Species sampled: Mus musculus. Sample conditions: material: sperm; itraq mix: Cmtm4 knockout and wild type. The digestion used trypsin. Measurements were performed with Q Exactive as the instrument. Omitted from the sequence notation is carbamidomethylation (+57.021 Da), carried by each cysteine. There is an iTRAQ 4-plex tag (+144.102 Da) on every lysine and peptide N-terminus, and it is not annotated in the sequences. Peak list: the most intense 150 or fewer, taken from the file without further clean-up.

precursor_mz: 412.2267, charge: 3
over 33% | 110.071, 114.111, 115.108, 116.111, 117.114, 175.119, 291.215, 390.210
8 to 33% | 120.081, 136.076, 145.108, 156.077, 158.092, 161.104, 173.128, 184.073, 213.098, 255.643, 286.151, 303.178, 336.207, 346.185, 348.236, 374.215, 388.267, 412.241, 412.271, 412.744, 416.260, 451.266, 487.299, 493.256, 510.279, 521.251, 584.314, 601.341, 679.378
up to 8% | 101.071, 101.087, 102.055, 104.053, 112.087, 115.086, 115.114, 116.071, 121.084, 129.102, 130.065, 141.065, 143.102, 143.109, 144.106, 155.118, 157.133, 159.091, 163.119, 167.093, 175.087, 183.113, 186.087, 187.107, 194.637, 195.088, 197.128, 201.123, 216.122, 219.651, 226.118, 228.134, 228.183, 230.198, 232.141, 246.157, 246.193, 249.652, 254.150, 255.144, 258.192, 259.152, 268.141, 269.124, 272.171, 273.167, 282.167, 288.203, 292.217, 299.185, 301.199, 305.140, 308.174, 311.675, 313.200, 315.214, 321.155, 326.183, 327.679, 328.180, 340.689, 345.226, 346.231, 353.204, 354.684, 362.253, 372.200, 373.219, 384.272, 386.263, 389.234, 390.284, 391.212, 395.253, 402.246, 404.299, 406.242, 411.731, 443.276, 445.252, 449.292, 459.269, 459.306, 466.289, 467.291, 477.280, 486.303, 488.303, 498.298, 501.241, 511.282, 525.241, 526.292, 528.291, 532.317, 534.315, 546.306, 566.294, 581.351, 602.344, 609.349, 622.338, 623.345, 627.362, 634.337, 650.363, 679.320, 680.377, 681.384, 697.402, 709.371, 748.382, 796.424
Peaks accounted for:
175.119  y1
303.178  y2
416.260  y3
487.299  y4
601.341  y5
232.141  b1
390.210  b3
521.251  b4
634.337  b5
748.382  b6
158.092  y1-NH3
286.151  y2-NH3
584.314  y5-NH3
697.402  y6-NH3
372.200  b3-H2O
493.256  a4
101.071  Q immonium
104.053  M immonium
112.087  R-NH3 immonium
145.108  intact tag
114.111  reporter ion
115.108  reporter ion
115.114  reporter ion
116.111  reporter ion
117.114  reporter ion
391.212  b3 isotope
488.303  y4 isotope
602.344  y5 isotope
Top hit: STGMLNAIQR
Match probability: 0.99
Mods: only the fixed ones
Precursor mass error: -3.1 ppm
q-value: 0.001
Source protein: Transmembrane protein 168 (Tmem168, Q91VX9)
Protein positions: 444-453
Stretches of unproven order: T2-G3